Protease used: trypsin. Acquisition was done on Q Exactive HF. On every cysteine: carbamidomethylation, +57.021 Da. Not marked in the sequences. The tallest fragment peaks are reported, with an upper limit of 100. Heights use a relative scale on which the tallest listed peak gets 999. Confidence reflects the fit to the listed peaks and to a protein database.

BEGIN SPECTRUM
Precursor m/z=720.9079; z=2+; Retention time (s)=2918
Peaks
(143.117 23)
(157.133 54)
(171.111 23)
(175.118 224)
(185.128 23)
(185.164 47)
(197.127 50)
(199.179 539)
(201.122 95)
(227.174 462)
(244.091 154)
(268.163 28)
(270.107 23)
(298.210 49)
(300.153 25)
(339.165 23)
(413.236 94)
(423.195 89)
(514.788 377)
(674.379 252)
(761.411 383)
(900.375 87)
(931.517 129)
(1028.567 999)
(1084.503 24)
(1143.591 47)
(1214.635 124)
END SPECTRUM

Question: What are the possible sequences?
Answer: LLADPGISPTSTLR (prob. 99%)

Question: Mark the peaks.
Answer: int(GI-CO) 143.117 | int(LA-CO) 157.133 | int(GI) 171.111 | y1 175.118 | int(LA) 185.128 | a2 199.179 | int(IS) 201.122 | b2 227.174 | int(PGI) 268.163 | int(DPG) 270.107 | b3 298.210 | int(LAD) 300.153 | b4 413.236 | y10++ 514.788 | y6 674.379 | y7 761.411 | y9 931.517 | y10 1028.567 | y11 1143.591 | y12 1214.635

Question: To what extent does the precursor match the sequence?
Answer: Theoretical m/z = 720.9065, thus error = +2.0 ppm.

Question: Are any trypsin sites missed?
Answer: It has none.

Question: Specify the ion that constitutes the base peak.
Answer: Assignment for m/z 1028.567: y10, i.e. the last 10 residues (PGISPTSTLR), charge 1+.